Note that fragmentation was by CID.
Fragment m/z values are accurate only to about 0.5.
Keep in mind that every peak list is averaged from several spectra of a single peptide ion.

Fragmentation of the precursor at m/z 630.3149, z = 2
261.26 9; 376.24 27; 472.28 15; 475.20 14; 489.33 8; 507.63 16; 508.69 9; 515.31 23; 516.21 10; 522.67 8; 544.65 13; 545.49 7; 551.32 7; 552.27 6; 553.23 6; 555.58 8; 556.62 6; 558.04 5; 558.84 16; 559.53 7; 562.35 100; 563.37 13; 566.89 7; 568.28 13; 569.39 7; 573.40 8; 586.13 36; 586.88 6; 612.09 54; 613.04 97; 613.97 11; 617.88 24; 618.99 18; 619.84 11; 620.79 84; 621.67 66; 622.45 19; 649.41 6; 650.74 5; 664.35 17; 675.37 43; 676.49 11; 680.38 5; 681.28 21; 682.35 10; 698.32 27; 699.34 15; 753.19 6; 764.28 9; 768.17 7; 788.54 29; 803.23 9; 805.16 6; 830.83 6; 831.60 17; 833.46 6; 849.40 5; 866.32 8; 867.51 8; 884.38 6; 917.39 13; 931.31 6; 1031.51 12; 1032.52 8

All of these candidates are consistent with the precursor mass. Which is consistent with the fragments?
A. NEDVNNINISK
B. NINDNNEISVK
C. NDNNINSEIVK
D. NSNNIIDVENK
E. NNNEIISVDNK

Candidate E.

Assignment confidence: very strong, 99%
Fragment annotation: y2 at 261.26 | y3 at 376.24 | y4 at 475.20 | y5 at 562.35 | y6 at 675.37 | y7 at 788.54 | y8 at 917.39 | y9 at 1031.51 | y10++ at 573.40 | b4 at 472.28 | b6 at 698.32 | b8 at 884.38 | b5-NH3 at 568.28 | b6-H2O at 680.38 | b6-NH3 at 681.28 | b8-H2O at 866.32 | y5 isotope at 563.37 | y6 isotope at 676.49 | b6-NH3 isotope at 682.35 | b6 isotope at 699.34 | y9 isotope at 1032.52